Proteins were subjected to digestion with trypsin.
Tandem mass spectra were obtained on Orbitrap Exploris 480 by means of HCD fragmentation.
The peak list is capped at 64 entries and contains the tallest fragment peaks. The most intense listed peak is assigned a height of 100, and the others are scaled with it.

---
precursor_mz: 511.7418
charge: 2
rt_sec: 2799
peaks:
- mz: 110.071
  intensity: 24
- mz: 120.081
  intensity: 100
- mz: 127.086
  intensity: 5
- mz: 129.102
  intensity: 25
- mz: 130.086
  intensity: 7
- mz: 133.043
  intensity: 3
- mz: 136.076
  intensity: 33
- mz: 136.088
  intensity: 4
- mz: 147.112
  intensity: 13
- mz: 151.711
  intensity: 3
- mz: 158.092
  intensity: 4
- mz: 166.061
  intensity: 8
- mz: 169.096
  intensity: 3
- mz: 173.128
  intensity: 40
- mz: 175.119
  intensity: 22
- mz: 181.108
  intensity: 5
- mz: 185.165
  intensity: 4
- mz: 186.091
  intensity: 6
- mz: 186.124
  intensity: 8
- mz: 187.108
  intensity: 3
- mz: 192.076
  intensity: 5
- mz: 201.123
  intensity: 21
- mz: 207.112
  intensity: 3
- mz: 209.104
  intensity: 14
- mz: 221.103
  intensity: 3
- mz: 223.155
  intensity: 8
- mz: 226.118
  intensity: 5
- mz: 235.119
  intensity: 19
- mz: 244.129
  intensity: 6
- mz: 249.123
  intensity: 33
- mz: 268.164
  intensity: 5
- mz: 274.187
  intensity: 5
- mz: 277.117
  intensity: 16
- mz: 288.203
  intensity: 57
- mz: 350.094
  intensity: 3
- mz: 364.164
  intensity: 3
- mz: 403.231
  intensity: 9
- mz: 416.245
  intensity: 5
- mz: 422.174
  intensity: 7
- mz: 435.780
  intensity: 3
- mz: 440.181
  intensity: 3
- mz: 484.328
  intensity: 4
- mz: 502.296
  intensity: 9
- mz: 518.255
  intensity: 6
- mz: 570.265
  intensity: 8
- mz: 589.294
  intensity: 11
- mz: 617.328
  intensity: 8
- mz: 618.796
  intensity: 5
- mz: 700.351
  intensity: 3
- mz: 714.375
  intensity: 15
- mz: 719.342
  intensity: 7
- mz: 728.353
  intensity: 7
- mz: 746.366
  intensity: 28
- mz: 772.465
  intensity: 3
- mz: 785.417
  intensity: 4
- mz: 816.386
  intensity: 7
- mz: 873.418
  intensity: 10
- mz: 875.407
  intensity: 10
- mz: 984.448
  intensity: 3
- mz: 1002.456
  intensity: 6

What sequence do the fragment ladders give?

The precursor sits at m/z 511.7418 with charge 2+, so the neutral mass is 1021.469 Da.

y-ion series, C-terminus onward, starting at 19.018 (water plus a proton):
y1 175.119: +156.101 = R
y2 288.203: +113.084 = L/I
y3 403.231: +115.028 = D
y4 502.296: +99.065 = V
y5 617.328: +115.032 = D
y6 746.366: +129.038 = E
y7 875.407: +129.041 = E
Last y -> MH+ (whole peptide): 147.07 = F

Assigned peptide FEEDVDIR, theoretical mass 1021.472 Da. Caveat: nothing in these steps tells L from I.

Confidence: 99%
Fragment matches:
- F immonium, 120.081
- y1-NH3, 158.092
- y1, 175.119
- a2, 249.123
- b2, 277.117
- y2, 288.203
- y3, 403.231
- y4, 502.296
- y5, 617.328
- y6-H2O, 728.353
- y6, 746.366
- y7, 875.407